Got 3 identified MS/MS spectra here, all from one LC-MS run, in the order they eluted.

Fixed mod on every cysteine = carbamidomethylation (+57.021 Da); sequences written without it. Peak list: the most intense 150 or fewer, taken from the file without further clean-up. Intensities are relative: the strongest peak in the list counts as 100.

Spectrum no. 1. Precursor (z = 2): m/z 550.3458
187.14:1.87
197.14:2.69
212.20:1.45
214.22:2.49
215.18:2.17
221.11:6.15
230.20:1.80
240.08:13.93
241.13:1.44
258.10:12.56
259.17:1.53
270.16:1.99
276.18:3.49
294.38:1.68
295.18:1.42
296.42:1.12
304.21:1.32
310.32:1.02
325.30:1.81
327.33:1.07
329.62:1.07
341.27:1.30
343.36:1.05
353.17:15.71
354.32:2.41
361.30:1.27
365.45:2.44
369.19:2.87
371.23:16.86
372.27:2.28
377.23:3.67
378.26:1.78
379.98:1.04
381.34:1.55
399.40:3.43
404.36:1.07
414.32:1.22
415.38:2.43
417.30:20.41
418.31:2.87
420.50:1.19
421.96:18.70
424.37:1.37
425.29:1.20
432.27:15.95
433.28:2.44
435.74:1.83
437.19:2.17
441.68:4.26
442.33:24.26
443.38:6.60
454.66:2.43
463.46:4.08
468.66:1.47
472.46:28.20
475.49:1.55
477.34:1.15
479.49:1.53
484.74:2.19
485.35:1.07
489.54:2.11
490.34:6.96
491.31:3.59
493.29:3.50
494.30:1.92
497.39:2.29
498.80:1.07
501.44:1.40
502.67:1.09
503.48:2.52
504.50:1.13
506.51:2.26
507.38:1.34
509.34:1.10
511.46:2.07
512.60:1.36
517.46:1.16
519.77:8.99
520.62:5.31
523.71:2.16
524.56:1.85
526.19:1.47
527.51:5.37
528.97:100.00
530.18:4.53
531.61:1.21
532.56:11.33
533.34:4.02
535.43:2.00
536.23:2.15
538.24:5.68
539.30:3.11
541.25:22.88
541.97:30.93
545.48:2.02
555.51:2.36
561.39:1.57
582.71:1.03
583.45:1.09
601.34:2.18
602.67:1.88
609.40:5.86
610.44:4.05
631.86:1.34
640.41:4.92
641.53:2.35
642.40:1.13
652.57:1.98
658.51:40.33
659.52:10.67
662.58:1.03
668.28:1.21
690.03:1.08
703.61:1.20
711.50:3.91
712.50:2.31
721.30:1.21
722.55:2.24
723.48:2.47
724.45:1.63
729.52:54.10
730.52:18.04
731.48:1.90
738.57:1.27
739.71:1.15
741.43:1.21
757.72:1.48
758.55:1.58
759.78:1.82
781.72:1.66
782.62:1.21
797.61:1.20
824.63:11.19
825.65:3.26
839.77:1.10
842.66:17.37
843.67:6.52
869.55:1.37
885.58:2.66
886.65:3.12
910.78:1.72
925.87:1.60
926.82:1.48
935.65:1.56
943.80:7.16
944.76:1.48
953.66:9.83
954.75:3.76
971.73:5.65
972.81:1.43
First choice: [Carbamyl]-LTLALLREK
Confidence: 85%
Explained peaks: y_6 at 729.52, y_5 at 658.51, y_8²⁺ at 472.46, b_4 at 442.33, p-H2O²⁺ at 541.25, y_7²⁺ at 421.96, y_6 iso1 at 730.52, y_7 at 842.66, b_3 at 371.23, y_3 at 432.27, b_3-H2O at 353.17, b_2-H2O at 240.08, b_2 at 258.10, b_7 at 824.63, y_5 iso1 at 659.52, b_8 at 953.66, b_4 iso1 at 443.38, y_7 iso1 at 843.67, y_6-H2O at 711.50, b_8 iso1 at 954.75, y_2 at 276.18, y_3 iso1 at 433.28, y_3-NH3 at 415.38, b_5 at 555.51, b_3 iso1 at 372.27, y_4 at 545.48

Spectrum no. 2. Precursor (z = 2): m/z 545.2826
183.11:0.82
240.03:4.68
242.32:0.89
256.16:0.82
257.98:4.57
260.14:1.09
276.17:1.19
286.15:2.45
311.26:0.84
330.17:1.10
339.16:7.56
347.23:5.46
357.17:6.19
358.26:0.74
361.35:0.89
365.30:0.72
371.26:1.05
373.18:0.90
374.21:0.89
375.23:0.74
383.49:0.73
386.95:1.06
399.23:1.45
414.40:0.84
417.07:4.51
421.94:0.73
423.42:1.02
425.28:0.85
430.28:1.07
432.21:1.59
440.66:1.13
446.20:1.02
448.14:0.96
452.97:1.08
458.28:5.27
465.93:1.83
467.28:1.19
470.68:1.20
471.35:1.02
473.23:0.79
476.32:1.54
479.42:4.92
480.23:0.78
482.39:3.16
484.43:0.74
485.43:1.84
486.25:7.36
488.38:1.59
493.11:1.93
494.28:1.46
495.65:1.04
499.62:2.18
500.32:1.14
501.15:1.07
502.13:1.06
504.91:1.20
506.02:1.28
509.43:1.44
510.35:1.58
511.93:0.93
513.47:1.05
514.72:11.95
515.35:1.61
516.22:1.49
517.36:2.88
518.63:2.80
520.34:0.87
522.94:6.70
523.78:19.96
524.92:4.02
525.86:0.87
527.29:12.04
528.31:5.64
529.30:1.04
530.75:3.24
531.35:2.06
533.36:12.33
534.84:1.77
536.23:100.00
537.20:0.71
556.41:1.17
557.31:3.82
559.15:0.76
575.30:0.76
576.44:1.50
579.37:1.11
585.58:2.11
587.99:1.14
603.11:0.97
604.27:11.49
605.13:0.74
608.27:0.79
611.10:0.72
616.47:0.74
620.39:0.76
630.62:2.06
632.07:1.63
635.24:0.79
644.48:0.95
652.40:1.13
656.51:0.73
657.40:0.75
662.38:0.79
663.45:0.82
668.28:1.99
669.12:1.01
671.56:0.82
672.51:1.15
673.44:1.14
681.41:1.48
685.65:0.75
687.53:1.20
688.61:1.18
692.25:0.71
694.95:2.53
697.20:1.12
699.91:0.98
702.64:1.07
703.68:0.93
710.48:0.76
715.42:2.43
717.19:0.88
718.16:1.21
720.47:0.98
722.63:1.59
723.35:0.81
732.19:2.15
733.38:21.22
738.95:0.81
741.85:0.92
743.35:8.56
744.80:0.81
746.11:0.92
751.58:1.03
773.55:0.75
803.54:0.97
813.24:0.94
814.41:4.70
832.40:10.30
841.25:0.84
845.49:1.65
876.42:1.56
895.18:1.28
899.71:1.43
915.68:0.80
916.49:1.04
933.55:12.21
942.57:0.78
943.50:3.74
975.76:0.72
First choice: [Carbamyl]-LTVEAWAEK
Confidence: 90%
Explained peaks: p-H2O²⁺ at 536.23, y_6 at 733.38, y_4 at 533.36, y_8 at 933.55, y_5 at 604.27, y_7 at 832.40, b_6 at 743.35, b_3-H2O at 339.16, b_4 at 486.25, b_3 at 357.17, y_3 at 347.23, b_5 at 557.31, b_8 at 943.50, b_3 iso1 at 358.26, y_5 iso1 at 605.13

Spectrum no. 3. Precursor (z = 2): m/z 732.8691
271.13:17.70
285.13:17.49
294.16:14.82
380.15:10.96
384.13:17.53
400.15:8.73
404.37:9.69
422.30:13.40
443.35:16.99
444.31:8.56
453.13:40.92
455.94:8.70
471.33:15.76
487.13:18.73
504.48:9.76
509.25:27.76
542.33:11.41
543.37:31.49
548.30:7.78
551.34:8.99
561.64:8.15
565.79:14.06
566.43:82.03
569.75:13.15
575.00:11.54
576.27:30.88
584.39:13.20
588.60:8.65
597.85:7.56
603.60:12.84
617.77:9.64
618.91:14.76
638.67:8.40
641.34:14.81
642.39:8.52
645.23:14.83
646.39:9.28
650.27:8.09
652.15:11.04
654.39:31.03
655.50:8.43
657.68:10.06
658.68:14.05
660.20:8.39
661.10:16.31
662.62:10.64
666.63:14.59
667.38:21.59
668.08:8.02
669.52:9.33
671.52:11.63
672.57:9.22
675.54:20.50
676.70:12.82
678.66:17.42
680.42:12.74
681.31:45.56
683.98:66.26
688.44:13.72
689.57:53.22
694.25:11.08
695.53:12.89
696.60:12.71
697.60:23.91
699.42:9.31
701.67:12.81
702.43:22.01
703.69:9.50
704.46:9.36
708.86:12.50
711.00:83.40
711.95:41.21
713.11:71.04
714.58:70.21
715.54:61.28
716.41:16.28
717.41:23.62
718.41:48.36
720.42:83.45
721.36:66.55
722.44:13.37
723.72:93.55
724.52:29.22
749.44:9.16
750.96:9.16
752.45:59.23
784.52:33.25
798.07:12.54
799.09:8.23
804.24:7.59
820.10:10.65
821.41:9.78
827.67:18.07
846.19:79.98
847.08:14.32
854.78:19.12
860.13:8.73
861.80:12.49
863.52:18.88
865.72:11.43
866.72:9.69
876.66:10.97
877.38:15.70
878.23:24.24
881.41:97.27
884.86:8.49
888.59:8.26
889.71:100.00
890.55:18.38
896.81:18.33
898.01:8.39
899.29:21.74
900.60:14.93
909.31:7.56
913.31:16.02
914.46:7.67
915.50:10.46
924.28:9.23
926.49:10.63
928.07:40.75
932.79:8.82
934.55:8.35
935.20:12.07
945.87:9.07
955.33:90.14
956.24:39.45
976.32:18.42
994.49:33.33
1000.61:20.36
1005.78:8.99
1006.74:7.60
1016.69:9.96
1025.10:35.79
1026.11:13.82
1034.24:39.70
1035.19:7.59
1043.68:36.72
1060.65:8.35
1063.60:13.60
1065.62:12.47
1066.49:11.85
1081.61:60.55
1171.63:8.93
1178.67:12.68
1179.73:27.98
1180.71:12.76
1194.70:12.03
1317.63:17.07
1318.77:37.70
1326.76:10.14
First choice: [Carbamyl]-NLLSIEADGSQFK
Confidence: 90%
Explained peaks: y_8 at 881.41, p-H2O²⁺ at 723.72, y_5 at 566.43, y_10 at 1081.61, y_7 at 752.45, y_6 at 681.31, b_12 at 1318.77, b_10 at 1043.68, y_9 at 994.49, b_7 at 784.52, y_12²⁺ at 654.39, y_4 at 509.25, b_2 at 271.13, b_3 at 384.13, a_4 at 443.35, b_4 at 471.33, y_2 at 294.16, y_3 at 422.30, b_5 at 584.39, b_6-H2O at 695.53, y_11 at 1194.70, b_11 at 1171.63, y_5-H2O at 548.30, y_11²⁺ at 597.85

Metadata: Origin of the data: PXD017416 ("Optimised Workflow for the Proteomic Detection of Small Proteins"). In terms of species, the sample is from Bacillus subtilis subsp. subtilis str. 168. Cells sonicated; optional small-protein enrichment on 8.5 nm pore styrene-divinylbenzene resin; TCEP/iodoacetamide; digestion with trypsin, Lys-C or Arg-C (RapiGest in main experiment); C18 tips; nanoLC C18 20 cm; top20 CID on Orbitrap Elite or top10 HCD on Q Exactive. Peptides were generated by digestion with trypsin. Precursors were fragmented using CID. Fragment m/z values are accurate only to about 0.5.